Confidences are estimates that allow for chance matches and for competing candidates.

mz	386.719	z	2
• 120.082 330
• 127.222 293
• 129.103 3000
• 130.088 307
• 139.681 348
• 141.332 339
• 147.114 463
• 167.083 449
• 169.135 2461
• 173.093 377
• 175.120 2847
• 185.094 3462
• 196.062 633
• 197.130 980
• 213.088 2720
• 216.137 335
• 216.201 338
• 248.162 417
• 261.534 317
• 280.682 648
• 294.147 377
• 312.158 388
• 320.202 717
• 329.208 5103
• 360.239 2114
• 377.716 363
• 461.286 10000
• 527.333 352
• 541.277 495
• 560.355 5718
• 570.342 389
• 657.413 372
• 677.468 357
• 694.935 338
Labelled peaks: 175.120 is y1, 360.239 is y3, 461.286 is y4, 560.355 is y5, 280.682 is y5^2+, 657.413 is y6, 329.208 is y6^2+, 213.088 is b2, 312.158 is b3, 320.202 is y6-H2O^2+, 294.147 is b3-H2O, 185.094 is a2, 377.716 is precursor-H2O^2+, 169.135 is PV-CO internal, 197.130 is PV internal
Top candidate: DPVTGKR
Certainty: 0.99
Modified residues: none; Calculated monoisotopic mass: 771.4239 Da; Intensity explained: 79%; Bond coverage: 5 of 6; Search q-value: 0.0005; From protein: Protein 4.1 homolog isoform X1 (LOC113494423, A0A7E5VJS5); Taxon: Trichoplusia ni; Neutral mass: 771.423 Da

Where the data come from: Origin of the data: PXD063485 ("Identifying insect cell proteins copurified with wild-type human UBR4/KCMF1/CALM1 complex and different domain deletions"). The sample material stems from Trichoplusia ni. Sample conditions: strain: High Five cells; material: purified recombinant human UBR4/KCMF1/CALM1 complex with copurified insect proteins; extract: HisTrap affinity and size-exclusion purification. Protein digestion was performed with trypsin. For these measurements the instrument was Orbitrap Exploris 480 and fragmentation was done by HCD.